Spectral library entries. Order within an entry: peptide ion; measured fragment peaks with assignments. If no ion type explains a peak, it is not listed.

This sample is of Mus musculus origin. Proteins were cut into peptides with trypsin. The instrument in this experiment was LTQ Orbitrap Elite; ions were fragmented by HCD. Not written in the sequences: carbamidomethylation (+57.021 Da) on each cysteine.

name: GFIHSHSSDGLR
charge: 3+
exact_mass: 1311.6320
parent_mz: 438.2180
peak_list:
- {moz: 120.080, intensity: 28, label: "immonium F"}
- {moz: 175.119, intensity: 21, label: "y1+"}
- {moz: 177.102, intensity: 100, label: "a2+"}
- {moz: 205.096, intensity: 27, label: "b2+"}
- {moz: 225.098, intensity: 31, label: "internal HS"}
- {moz: 251.150, intensity: 25, label: "internal IH"}
- {moz: 317.664, intensity: 10, label: "y6++"}
- {moz: 332.493, intensity: 9, label: "y9+++"}
- {moz: 340.168, intensity: 17, label: "b6++"}
- {moz: 345.224, intensity: 39, label: "y3+"}
- {moz: 370.188, intensity: 30, label: "y10+++"}
- {moz: 377.189, intensity: 7, label: "y7-H2O++"}
- {moz: 386.188, intensity: 7, label: "y7++"}
- {moz: 420.703, intensity: 9, label: "y8-H2O++"}
- {moz: 429.707, intensity: 21, label: "y8++"}
- {moz: 432.216, intensity: 40, label: "parent-H2O+++"}
- {moz: 460.253, intensity: 19, label: "y4+"}
- {moz: 489.232, intensity: 44, label: "y9-H2O++"}
- {moz: 498.237, intensity: 89, label: "y9++"}
- {moz: 545.773, intensity: 16, label: "y10-H2O++"}
- {moz: 547.284, intensity: 33, label: "y5+"}
- {moz: 554.780, intensity: 56, label: "y10++"}
- {moz: 634.315, intensity: 44, label: "y6+"}
- {moz: 771.377, intensity: 25, label: "y7+"}
- {moz: 840.397, intensity: 13, label: "y8-H2O+"}
- {moz: 858.406, intensity: 42, label: "y8+"}
Match confidence: 99%

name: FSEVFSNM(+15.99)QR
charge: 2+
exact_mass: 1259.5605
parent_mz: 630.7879
peak_list:
- {moz: 120.080, intensity: 21, label: "immonium F"}
- {moz: 175.118, intensity: 6, label: "y1+"}
- {moz: 201.124, intensity: 6, label: "internal EV-CO"}
- {moz: 207.112, intensity: 16, label: "a2+"}
- {moz: 217.097, intensity: 14, label: "b2-H2O+"}
- {moz: 229.118, intensity: 5, label: "internal EV"}
- {moz: 235.107, intensity: 21, label: "b2+"}
- {moz: 303.177, intensity: 5, label: "y2+"}
- {moz: 316.151, intensity: 12, label: "internal SEV"}
- {moz: 334.176, intensity: 20, label: "internal VFS"}
- {moz: 346.140, intensity: 34, label: "b3-H2O+"}
- {moz: 364.150, intensity: 40, label: "b3+"}
- {moz: 399.682, intensity: 10, label: "y6++"}
- {moz: 435.224, intensity: 16, label: "a4+"}
- {moz: 445.207, intensity: 7, label: "b4-H2O+"}
- {moz: 449.216, intensity: 4, label: "y7++"}
- {moz: 450.215, intensity: 5, label: "y3+"}
- {moz: 463.219, intensity: 19, label: "b4+"}
- {moz: 500.256, intensity: 3, label: "y4-CH4SO+"}
- {moz: 557.254, intensity: 3, label: "y9++"}
- {moz: 564.257, intensity: 14, label: "y4+"}
- {moz: 587.290, intensity: 12, label: "y5-CH4SO+"}
- {moz: 651.287, intensity: 54, label: "y5+"}
- {moz: 734.357, intensity: 20, label: "y6-CH4SO+"}
- {moz: 781.339, intensity: 5, label: "y6-NH3+"}
- {moz: 798.356, intensity: 100, label: "y6+"}
- {moz: 833.426, intensity: 6, label: "y7-CH4SO+"}
- {moz: 897.425, intensity: 30, label: "y7+"}
- {moz: 1026.463, intensity: 12, label: "y8+"}
- {moz: 1113.494, intensity: 6, label: "y9+"}
Match confidence: 99%